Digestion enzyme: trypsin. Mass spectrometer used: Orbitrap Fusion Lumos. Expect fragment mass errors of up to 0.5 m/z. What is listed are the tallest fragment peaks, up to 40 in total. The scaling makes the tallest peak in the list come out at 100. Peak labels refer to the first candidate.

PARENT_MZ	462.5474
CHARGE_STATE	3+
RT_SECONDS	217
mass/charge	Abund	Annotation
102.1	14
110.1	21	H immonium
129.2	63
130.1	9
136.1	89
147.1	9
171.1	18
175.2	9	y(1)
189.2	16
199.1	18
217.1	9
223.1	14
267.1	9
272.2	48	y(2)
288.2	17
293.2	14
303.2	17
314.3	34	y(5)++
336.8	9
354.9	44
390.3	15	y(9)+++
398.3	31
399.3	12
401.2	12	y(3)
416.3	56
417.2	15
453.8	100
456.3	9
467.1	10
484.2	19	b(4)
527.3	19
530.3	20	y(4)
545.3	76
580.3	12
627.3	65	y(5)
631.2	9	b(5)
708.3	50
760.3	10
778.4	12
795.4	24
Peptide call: C[Carbamidomethyl]GHEFKPEEPR (confidence 99%)
Elemental formula: C59H88N18O19S
Monoisotopic mass: 1384.6194 Da
Mass error: +0.7 ppm
Residues the ladder does not order: C1-G2, H3-E4